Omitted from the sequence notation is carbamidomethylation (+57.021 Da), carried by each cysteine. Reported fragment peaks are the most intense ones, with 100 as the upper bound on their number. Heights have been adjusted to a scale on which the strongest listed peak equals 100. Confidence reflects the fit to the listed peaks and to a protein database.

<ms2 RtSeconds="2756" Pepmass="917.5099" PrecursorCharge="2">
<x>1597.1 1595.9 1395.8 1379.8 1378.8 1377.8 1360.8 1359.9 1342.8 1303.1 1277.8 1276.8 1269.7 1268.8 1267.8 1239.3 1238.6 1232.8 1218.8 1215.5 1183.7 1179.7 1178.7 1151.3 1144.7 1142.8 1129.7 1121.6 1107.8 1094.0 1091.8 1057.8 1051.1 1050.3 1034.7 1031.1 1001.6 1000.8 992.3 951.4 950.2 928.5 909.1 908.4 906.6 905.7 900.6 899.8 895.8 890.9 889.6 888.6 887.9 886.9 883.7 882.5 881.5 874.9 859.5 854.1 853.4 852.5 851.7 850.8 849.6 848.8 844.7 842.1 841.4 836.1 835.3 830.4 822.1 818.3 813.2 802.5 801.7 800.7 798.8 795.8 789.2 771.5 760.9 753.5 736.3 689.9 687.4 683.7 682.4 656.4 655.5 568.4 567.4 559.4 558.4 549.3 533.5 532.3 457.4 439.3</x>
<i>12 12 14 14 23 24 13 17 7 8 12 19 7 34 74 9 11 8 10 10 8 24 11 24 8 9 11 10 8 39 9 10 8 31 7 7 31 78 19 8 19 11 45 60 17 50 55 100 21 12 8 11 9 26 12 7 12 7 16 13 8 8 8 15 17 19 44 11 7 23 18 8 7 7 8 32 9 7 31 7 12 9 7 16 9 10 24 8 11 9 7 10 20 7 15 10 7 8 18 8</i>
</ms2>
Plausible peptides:
1. HTTVQPLEKIETPNVK, 50%
2. HTTVQPIEKIETPNVK, 50%
Matched peaks for the leading candidate:
ion	m/z
y4	457.4
b5-H2O	549.3
y5	558.4
y5 M+1	559.4
b5	567.4
y6	687.4
y14++	798.8
y7	800.7
b15++	844.7
b8-H2O	888.6
b8-H2O M+1	889.6
prec-H2O++	908.4
y8	928.5
b9	1034.7
y9	1057.8
b10-H2O	1129.7
y11	1267.8
y11 M+1	1268.8
b11	1276.8
b11 M+1	1277.8
b12-H2O	1359.9
b12	1377.8
y12	1395.8
y14	1595.9
y14 M+1	1597.1

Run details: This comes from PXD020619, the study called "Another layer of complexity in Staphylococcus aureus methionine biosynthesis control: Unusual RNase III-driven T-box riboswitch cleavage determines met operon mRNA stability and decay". The sample material stems from Staphylococcus aureus subsp. aureus str. Newman. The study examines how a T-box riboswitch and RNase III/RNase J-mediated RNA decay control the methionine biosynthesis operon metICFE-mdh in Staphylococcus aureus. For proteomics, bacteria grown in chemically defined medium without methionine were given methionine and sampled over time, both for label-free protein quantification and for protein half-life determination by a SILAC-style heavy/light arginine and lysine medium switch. Sample details: strain: Newman; material: cells; medium: chemically defined medium without methionine; treatment: methionine addition after methionine deprivation; dose: 10 mM methionine; time: 240 min after methionine addition; method: Orbitrap Elite, label-free. Digestion was done with trypsin. Peptides were fragmented with CID. Fragment tolerance: 0.5 m/z.